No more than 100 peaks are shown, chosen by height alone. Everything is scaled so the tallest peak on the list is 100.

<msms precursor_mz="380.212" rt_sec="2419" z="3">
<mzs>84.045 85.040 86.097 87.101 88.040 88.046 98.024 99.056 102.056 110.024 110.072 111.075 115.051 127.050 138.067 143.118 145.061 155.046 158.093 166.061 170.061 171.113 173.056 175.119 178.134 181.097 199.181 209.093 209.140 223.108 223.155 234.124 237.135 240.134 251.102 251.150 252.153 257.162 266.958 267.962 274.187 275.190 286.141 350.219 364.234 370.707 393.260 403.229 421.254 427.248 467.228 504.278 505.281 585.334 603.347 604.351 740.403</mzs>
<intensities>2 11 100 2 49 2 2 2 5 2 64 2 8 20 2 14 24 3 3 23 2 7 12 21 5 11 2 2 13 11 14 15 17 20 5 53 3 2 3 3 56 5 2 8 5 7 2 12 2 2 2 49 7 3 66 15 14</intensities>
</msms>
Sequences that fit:
#1 DGLLHVTEVR | 99%
Mods: none; Molecular formula: C49H83N15O16; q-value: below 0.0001
Fragment ions: 84.045 = imm(E-H2O) | 86.097 = imm(L/I) | 87.101 = imm(L/I) 13C | 88.040 = a1 | 102.056 = imm(E) | 110.072 = imm(H) | 111.075 = imm(H) 13C | 143.118 = GL-CO internal | 145.061 = a2 | 155.046 = b2-H2O | 158.093 = y1-NH3 | 171.113 = GL internal | 173.056 = b2 | 175.119 = y1 | 209.140 = HV-CO internal | 223.155 = LH-CO internal | 237.135 = HV internal | 251.150 = LH internal | 252.153 = LH internal 13C | 257.162 = y2-NH3 | 274.187 = y2 | 275.190 = y2 13C | 286.141 = b3 | 350.219 = LHV internal | 364.234 = LLH internal | 370.707 = y6++ | 403.229 = y3 | 421.254 = GLLH internal | 427.248 = y7++ | 467.228 = HVTE internal | 504.278 = y4 | 505.281 = y4 13C | 585.334 = y5-H2O | 603.347 = y5 | 604.351 = y5 13C | 740.403 = y6

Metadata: The sample was sourced from Microbacterium sp. Experimental condition: strain: HG3. Peptides were produced with trypsin as the protease. Instrument used: Q Exactive HF.